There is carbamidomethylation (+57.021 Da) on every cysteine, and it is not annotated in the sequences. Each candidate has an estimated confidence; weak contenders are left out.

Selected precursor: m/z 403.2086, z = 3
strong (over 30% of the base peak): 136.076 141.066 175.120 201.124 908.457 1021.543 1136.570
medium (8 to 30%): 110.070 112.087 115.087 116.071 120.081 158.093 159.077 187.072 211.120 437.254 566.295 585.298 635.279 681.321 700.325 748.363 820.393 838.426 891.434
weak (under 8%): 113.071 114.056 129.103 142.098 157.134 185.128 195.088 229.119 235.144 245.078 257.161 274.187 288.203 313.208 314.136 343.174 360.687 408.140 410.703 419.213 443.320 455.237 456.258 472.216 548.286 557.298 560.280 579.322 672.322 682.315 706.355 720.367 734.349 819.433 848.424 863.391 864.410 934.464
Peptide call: ADIARDEYVR - 0.99
Error: +3.9 ppm | Intensity explained: 68% | Bond coverage: 9 of 9 | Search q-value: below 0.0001 | Order taken from the database: none
Marked peaks:
| m/z | ion |
|---|---|
| 112.087 | immonium R-NH3 |
| 136.076 | immonium Y |
| 157.134 | int IA-CO |
| 158.093 | y1-NH3 |
| 159.077 | a2 |
| 175.120 | y1 |
| 185.128 | int IA |
| 187.072 | b2 |
| 201.124 | int DI-CO |
| 229.119 | int DI |
| 245.078 | int DE |
| 257.161 | y2-NH3 |
| 274.187 | y2 |
| 343.174 | int ARD |
| 408.140 | int DEY |
| 410.703 | y6-NH3++ |
| 419.213 | y6++ |
| 437.254 | y3 |
| 456.258 | int DIAR |
| 472.216 | int ARDE |
| 548.286 | y4-H2O |
| 560.280 | y9-NH3++ |
| 566.295 | y4 |
| 681.321 | y5 |
| 820.393 | y6-NH3 |
| 891.434 | y7-NH3 |
| 908.457 | y7 |
| 1021.543 | y8 |
| 1136.570 | y9 |

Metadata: Enzymatic digestion was performed using trypsin. Spectra from Q Exactive.